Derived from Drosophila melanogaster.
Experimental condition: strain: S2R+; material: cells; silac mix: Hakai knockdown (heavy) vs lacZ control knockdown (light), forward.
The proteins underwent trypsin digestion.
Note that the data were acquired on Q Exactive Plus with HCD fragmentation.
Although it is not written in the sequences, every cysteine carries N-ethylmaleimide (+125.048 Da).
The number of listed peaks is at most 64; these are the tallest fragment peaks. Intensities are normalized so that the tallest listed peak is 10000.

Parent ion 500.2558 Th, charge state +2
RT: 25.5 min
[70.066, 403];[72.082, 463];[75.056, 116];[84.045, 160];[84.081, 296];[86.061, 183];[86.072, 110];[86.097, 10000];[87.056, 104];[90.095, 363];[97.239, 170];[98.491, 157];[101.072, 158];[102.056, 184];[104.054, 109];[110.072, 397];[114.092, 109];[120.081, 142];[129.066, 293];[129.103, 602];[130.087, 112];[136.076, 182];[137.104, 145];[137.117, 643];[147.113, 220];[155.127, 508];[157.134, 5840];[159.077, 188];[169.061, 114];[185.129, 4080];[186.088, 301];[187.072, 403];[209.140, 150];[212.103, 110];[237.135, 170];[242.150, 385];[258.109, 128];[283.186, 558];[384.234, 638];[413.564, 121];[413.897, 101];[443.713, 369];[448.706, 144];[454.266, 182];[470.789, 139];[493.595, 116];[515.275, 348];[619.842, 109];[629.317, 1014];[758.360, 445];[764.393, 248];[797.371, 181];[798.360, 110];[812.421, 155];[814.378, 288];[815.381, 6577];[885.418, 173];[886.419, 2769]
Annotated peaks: y1 = 155.127, y3 = 283.186, y4 = 384.234, y5 = 515.275, y6 = 629.317, y7 = 758.360, y8 = 815.381, y9 = 886.419, y9++ = 443.713, b2 = 185.129, b3 = 242.150, y1-H2O = 137.117, y2-NH3 = 209.140, y8-H2O = 797.371, y8-NH3 = 798.360, a2 = 157.134, internal AG-CO = 101.072, internal AG = 129.066, internal TG = 159.077, internal GE-H2O = 169.061, internal GE = 187.072, internal AGE = 258.109, immonium E-H2O = 84.045, immonium L/I = 86.097, immonium N = 87.056, immonium E = 102.056, immonium M = 104.054
Putative peptide: LAGENMTGAK[Label:13C(6)15N(2)] (99%)
Monoisotopic mass: 998.4946 Da; Precursor mass error: +2.4 ppm; Bond coverage: 8 of 9; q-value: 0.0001; Residues whose order the peaks leave open: G8-A9